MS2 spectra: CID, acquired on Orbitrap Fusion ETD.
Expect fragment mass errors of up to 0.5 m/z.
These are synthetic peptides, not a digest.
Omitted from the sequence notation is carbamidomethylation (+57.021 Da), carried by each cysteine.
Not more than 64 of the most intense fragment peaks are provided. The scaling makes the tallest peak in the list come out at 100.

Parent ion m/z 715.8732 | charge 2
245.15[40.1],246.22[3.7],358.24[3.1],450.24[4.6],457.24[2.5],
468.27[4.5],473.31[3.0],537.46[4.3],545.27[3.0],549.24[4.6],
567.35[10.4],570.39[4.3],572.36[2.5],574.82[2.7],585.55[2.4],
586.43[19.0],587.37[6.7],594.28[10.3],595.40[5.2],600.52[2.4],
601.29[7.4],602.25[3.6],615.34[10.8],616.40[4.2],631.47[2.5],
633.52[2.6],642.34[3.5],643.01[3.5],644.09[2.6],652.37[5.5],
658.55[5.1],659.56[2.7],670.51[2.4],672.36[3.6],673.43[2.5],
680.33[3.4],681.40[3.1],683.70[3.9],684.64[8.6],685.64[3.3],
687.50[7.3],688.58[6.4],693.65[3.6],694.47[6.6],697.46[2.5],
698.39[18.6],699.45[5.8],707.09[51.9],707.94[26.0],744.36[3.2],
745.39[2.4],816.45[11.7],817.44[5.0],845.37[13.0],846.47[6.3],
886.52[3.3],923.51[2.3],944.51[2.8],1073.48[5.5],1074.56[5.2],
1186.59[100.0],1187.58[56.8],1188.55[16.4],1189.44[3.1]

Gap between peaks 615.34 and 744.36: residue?
Peak-to-peak difference 129.02; matches glutamate (E), residue mass 129.04.

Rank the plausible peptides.
  GSSKLITEQELPE 99%

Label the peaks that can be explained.
245.15 y2, 358.24 y3, 473.31 b5, 586.43 b6, 587.37 b6+i, 615.34 y5, 616.40 y5+i, 707.09 parent-H2O(2+), 744.36 y6, 816.45 b8, 817.44 b8+i, 845.37 y7, 846.47 y7+i, 944.51 b9, 1073.48 b10, 1186.59 b11, 1187.58 b11+i

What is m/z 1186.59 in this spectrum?
Peak at m/z 1186.59, assigned b11: the first 11 residues (GSSKLITEQEL), charge 1+.